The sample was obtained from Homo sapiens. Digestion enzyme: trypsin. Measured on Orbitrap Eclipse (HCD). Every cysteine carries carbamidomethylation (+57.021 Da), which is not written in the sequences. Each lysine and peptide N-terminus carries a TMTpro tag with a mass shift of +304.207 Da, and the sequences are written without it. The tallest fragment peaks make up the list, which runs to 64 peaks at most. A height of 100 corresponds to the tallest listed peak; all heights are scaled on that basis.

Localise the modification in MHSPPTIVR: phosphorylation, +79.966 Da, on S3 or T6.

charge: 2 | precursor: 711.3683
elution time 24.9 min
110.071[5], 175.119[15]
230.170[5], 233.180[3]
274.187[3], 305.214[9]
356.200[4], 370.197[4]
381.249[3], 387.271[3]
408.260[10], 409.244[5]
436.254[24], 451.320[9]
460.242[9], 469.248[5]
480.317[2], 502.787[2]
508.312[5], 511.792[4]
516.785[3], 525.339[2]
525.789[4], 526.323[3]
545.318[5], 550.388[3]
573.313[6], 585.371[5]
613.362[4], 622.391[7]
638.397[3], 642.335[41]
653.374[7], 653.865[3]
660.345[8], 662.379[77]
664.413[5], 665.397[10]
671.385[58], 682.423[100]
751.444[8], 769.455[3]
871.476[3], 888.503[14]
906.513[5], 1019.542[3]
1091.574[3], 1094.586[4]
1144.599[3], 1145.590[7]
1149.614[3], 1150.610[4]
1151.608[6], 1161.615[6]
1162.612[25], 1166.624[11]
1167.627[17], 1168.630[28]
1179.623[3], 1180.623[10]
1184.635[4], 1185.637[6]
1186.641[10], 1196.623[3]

The site that agrees with y5 at 585.371 and y6 at 682.423 is S3 and not T6. MHS(ph)PPTIVR, with S3 as the site.

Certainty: 99%
Peak labels: 110.071 (Imm-H), 175.119 (y1), 274.187 (y2), 305.214 (tag ion), 370.197 (b4-H3PO4++), 387.271 (y3), 408.260 (a1), 409.244 (int. PPTI), 436.254 (b1), 469.248 (b6-H3PO4++), 508.312 (int. PPTIV), 525.789 (b7-H3PO4++), 545.318 (a2), 573.313 (b2), 585.371 (y5), 642.335 (b3-H3PO4), 662.379 (p-H3PO4++), 664.413 (y6-H2O), 665.397 (y6-NH3), 682.423 (y6), 751.444 (y7-H3PO4), 888.503 (y8-H3PO4)